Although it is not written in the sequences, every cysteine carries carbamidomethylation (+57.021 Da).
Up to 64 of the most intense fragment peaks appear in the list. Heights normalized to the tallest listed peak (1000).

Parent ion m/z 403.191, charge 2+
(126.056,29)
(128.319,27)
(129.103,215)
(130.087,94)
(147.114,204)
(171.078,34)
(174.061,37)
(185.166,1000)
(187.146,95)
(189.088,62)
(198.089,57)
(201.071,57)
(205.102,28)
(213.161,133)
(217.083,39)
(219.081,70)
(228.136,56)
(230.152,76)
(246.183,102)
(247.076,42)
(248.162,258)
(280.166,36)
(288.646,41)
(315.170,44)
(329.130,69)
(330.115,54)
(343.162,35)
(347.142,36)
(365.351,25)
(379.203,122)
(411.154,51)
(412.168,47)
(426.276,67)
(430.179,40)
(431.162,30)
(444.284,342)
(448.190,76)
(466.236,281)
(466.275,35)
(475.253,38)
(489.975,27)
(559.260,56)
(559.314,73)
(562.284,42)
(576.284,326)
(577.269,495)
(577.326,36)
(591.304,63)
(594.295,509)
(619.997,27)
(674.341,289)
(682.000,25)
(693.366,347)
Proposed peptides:
1. MDDPTVK - confident
Explained intensity: 23%; Backbone bonds with an ion: 5 of 6; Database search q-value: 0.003; Protein match: Glycerol-3-phosphate dehydrogenase (LOC113493170, A0A7E5VEY1); Location: 308-314; Taxon: Trichoplusia ni; Measured neutral mass: 804.367 Da; Residues the ladder does not order: P4-T5
Peak identities: 147.11 is y1 | 246.18 is y2 | 444.28 is y4 | 559.31 is y5 | 674.34 is y6 | 247.08 is b2 | 129.10 is y1-H2O | 130.09 is y1-NH3 | 426.28 is y4-H2O | 219.08 is a2

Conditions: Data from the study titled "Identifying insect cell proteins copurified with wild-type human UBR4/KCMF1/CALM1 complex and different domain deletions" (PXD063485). The origin of the sample is Trichoplusia ni. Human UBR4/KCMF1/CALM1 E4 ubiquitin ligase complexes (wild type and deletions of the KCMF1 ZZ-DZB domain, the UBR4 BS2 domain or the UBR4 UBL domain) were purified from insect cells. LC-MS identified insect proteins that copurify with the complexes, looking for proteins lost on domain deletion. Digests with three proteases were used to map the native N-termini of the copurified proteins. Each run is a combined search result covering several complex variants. Conditions of this sample: strain: High Five cells; material: purified recombinant human UBR4/KCMF1/CALM1 complex with copurified insect proteins; extract: HisTrap affinity and size-exclusion purification. Enzyme used for proteolysis: trypsin. Run on Orbitrap Exploris 480, fragmented with HCD.